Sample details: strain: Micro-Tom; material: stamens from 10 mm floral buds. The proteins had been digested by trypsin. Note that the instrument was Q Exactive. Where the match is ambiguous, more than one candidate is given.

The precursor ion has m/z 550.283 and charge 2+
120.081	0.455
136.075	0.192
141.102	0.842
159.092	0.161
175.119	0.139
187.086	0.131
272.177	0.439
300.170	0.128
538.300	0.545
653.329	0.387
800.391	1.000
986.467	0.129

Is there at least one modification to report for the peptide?
No modification to report.

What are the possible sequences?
{"LWFDLYSR": "secure"}

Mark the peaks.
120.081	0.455 immonium F
136.075	0.192 immonium Y
141.102	0.842 unassigned
159.092	0.161 immonium W
175.119	0.139 y(1)
187.086	0.131 unassigned
272.177	0.439 a(2)
300.170	0.128 b(2)
538.300	0.545 y(4)
653.329	0.387 y(5)
800.391	1.000 y(6)
986.467	0.129 y(7)

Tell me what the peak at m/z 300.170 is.
Assignment for m/z 300.170: b(2), i.e. the first 2 residues (LW), charge 1+.

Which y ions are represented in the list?
y1, y4, y5, y6 and y7.

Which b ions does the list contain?
b2.